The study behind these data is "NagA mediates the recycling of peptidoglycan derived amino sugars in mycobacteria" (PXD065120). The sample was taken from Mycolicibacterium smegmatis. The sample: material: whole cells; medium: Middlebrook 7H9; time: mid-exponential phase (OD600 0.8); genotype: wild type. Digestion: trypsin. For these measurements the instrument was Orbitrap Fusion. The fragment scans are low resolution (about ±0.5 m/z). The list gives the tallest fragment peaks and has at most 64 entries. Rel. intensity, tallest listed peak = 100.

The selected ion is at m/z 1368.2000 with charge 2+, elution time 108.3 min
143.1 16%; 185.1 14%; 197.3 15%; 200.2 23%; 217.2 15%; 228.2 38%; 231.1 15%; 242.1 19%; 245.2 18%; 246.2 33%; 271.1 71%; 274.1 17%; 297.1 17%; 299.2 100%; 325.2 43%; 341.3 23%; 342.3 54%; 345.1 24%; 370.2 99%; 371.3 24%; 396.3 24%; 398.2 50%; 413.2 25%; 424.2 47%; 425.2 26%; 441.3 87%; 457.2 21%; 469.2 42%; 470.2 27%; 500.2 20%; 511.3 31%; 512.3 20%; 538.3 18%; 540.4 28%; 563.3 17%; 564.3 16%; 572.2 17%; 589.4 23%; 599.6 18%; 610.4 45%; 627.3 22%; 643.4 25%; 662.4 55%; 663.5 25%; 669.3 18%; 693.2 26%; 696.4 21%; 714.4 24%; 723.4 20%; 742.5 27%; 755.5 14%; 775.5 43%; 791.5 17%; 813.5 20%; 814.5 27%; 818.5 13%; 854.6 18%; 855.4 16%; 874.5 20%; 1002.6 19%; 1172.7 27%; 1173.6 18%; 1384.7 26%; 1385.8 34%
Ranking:
1) VAGAVAASDAFFPFPDGLQVLTEADVK [very strong, 99%]
Mods: none
Molecular formula: C126H191N29O39
Theoretical neutral mass: 2734.3854 Da
Matched intensity: 45%
Backbone bonds with an ion: 15 of 26
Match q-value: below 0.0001
Protein: Bifunctional purine biosynthesis protein PurH (purH, I7GFE4)
Species: Mycolicibacterium smegmatis
Order not shown by the fragments: V1-G3, F11-F14, P15-D16, G17-L18, T22-D25, V26-K27
Fragment assignments:
y2	246.2
y6	662.4
y7	775.5
y8	874.5
y9	1002.6
y11	1172.7
y13	1384.7
b3	228.2
b4	299.2
b5	398.2
b6	469.2
b7	540.4
b8	627.3
b9	742.5
b10	813.5
a2	143.1
a3	200.2
a5	370.2
a6	441.3
a9	714.4
y6+i	663.5
y11+i	1173.6